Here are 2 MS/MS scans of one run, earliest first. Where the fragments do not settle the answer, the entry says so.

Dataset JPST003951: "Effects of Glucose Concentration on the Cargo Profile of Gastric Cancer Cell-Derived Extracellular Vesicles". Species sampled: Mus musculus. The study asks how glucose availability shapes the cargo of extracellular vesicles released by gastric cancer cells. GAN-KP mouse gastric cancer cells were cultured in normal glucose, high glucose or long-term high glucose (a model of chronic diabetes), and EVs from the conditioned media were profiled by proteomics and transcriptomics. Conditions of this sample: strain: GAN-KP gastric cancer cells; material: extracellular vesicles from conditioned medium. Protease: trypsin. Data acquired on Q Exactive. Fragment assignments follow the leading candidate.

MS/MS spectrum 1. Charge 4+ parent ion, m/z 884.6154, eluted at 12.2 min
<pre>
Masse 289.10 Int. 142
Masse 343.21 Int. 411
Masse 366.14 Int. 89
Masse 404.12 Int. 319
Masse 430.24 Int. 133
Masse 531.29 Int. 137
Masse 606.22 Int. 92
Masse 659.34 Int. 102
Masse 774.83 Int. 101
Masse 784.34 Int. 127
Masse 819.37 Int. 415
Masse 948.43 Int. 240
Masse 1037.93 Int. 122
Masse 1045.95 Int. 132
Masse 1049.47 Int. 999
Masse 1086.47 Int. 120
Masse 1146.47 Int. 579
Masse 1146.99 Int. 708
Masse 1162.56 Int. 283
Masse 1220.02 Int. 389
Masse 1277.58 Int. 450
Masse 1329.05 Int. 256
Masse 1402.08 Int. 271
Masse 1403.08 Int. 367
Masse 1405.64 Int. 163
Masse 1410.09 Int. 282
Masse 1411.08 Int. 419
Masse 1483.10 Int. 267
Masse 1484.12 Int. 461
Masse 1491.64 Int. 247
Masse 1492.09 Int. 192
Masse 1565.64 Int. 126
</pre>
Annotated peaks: no assignments
Hits: unidentified

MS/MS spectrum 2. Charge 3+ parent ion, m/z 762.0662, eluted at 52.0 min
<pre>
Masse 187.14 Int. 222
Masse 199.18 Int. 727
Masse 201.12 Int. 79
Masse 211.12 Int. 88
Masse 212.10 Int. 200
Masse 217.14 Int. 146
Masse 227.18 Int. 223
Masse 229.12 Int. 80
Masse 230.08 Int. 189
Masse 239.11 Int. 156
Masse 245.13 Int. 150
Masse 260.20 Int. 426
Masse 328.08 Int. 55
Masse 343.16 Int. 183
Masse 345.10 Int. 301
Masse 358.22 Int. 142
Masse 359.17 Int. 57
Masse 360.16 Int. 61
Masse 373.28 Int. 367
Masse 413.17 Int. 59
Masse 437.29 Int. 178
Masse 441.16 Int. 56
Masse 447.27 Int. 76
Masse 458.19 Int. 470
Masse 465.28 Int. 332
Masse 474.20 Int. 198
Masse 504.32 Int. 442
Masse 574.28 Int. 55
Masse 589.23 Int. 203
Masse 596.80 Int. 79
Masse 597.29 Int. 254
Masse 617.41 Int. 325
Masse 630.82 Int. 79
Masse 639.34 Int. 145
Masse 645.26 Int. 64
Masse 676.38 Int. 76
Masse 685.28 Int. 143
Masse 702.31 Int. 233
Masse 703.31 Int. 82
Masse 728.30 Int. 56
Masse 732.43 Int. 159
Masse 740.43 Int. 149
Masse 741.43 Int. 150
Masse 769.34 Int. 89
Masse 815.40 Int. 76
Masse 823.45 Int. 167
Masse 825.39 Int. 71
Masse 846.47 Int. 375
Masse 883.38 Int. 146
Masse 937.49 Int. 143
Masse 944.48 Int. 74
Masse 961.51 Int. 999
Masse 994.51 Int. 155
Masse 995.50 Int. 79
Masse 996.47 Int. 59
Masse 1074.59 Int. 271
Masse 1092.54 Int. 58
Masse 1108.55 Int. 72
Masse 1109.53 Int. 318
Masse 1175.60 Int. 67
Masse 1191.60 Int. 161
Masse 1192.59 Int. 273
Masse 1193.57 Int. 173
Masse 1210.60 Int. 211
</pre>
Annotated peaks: no assignments
Hits: not identified